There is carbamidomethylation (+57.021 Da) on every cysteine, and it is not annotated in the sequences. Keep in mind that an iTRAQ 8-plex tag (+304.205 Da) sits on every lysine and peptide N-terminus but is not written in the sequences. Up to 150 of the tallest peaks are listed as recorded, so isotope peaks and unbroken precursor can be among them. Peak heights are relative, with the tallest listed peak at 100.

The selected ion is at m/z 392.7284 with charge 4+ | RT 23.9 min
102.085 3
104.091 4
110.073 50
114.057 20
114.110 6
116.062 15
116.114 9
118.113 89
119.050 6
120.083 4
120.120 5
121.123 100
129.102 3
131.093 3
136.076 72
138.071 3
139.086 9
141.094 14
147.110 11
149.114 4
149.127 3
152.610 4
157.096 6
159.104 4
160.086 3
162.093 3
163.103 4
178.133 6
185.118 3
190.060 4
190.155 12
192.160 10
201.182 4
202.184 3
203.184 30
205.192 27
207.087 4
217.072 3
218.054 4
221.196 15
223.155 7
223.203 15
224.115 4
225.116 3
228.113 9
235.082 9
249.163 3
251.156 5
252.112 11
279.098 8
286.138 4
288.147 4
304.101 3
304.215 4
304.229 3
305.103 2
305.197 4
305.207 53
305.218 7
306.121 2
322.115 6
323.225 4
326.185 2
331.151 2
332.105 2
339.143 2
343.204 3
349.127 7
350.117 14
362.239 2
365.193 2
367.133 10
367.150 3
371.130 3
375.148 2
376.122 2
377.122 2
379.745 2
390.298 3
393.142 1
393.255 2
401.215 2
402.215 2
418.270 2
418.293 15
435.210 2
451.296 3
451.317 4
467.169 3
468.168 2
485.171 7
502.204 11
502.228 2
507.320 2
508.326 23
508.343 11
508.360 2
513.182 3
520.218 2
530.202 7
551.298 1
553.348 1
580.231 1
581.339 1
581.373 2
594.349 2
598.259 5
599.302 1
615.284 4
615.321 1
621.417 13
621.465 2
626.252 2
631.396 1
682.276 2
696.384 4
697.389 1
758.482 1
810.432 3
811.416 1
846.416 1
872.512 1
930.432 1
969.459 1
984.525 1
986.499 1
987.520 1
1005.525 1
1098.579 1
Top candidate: LYDNHLGK
Confidence: high, 99%
Theoretical neutral mass: 1566.8980 Da | Intensity explained: 42% | Bond coverage: 6 of 7 | Neutral mass: 1566.884 Da | Residues the ladder does not order: Y2-D3
What each peak is:
110.073	imm. H
114.110	reporter
116.114	reporter
118.113	reporter
120.120	reporter
121.123	reporter
136.076	imm. Y
365.193	internal-NHL
367.133	internal-DNH
379.745	y(4)²⁺
390.298	a(1)
393.142	internal-YDN
418.293	b(1)
451.317	y(1)
508.343	y(2)
530.202	internal-YDNH
621.417	y(3)
696.384	b(3)
697.389	b(3) iso1
758.482	y(4)
810.432	b(4)
872.512	y(5)

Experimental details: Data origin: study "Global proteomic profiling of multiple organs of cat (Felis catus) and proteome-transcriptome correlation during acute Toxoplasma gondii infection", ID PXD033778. The sample is from Felis catus. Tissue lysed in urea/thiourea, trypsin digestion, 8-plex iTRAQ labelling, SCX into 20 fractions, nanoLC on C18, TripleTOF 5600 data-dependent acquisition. Digestion of the proteins employed trypsin. The instrument used was TripleTOF 5600.